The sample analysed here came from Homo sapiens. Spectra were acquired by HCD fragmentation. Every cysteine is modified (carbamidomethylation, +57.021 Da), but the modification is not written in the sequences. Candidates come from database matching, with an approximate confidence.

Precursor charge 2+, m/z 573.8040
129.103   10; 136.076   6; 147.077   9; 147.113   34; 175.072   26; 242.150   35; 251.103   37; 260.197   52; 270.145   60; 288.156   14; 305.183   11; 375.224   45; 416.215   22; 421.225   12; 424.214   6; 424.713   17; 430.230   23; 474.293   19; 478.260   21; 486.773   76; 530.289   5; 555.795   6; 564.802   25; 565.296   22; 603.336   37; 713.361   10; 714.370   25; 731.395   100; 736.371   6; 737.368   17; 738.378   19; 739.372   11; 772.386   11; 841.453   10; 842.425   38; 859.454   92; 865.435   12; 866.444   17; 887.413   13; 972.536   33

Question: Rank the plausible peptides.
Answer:
- SSLQQEVDIK (99%)

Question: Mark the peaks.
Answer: {"147.113": "y1", "260.197": "y2", "375.224": "y3", "474.293": "y4", "603.336": "y5", "731.395": "y6", "859.454": "y7", "430.230": "y7^2", "972.536": "y8", "486.773": "y8^2", "530.289": "y9^2", "175.072": "b2", "288.156": "b3", "416.215": "b4", "772.386": "b7", "887.413": "b8", "129.103": "y1-18", "714.370": "y6-17", "842.425": "y7-17", "421.225": "y7-18^2", "478.260": "y8-17^2", "270.145": "b3-18", "147.077": "a2", "564.802": "precursor-18^2", "565.296": "precursor-17^2", "242.150": "internal LQ"}